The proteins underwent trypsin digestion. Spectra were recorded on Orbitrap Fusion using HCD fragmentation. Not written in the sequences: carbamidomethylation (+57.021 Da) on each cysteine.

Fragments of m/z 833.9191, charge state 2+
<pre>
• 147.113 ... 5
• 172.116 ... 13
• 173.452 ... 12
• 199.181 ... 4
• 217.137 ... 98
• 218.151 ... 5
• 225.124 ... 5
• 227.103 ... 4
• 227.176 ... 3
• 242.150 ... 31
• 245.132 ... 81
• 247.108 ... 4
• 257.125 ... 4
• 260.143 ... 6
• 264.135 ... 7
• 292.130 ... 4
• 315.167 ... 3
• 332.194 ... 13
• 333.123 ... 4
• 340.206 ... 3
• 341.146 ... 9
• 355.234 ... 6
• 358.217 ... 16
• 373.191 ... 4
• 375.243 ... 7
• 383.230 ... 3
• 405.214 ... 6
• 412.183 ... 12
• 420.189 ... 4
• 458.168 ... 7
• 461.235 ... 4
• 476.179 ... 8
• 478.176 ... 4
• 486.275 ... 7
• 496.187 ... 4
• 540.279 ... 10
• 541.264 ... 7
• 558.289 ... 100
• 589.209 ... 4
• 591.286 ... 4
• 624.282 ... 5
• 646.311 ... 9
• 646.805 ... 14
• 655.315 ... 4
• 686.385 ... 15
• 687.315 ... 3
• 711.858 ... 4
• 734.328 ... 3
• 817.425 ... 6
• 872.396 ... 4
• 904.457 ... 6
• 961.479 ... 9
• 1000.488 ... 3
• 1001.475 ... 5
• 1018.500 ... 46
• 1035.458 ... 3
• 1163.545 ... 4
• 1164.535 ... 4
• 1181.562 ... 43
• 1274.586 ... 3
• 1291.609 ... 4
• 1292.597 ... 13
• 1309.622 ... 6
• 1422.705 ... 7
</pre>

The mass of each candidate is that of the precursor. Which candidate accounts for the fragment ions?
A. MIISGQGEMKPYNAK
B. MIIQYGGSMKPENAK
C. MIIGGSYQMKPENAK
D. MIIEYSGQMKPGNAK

The answer is B, MIIQYGGSMKPENAK.

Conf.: 0.99
Ion assignments:
147.113 y1
218.151 y2
332.194 y3
461.235 y4
558.289 y5
686.385 y6
817.425 y7
904.457 y8
961.479 y9
1018.500 y10
1181.562 y11
591.286 y11²⁺
1309.622 y12
655.315 y12²⁺
1422.705 y13
711.858 y13²⁺
245.132 b2
358.217 b3
486.275 b4
315.167 y3-NH3
540.279 y5-H2O
541.264 y5-NH3
1000.488 y10-H2O
1001.475 y10-NH3
1163.545 y11-H2O
1164.535 y11-NH3
1291.609 y12-H2O
1292.597 y12-NH3
646.311 y12-H2O²⁺
646.805 y12-NH3²⁺
340.206 b3-H2O
217.137 a2
199.181 II-CO internal
227.103 PE internal
227.176 II internal
242.150 IQ internal
260.143 MK internal
264.135 QY-CO internal
292.130 QY internal
333.123 GGSM internal
341.146 PEN internal
355.234 IIQ internal
405.214 IQY internal
412.183 PENA internal